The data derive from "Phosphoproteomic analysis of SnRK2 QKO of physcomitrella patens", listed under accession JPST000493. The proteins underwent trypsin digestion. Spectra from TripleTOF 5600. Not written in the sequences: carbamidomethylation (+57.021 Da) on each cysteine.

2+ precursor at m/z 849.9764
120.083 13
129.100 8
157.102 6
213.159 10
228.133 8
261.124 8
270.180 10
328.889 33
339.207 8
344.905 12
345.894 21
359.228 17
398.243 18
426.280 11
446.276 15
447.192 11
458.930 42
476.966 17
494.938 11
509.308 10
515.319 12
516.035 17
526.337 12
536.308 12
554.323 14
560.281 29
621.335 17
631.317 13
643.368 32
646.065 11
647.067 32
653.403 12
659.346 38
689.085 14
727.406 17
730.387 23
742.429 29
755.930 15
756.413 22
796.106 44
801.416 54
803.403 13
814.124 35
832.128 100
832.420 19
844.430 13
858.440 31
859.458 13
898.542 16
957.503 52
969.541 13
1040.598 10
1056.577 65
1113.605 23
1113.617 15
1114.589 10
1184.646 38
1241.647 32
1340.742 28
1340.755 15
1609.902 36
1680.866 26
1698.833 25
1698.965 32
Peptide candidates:
1) VLM(+15.99)AEVAAGVVGAGVLGVA (99%)
Mods: oxidation on M3
Theoretical neutral mass: 1697.9386 Da
Precursor mass error: -0.2 ppm
Share of listed intensity explained: 41%
Cleavages seen: 13 of 18
Measured neutral mass: 1697.938 Da
Residues whose order the peaks leave open: V1-L2, M3-E5, L16-V18
Fragment matches:
mz,ion
213.159,b_2
228.133,y_3-H2O
270.180,int GVL
359.228,y_4
447.192,int M(+15.99)AEV
515.319,y_6
560.281,b_5
643.368,y_8
659.346,b_6
730.387,b_7
801.416,b_8
858.440,b_9
898.542,y_11
957.503,b_10
1040.598,y_13
1056.577,b_11
1113.605,b_12
1184.646,b_13
1241.647,b_14
1340.742,b_15
1609.902,b_18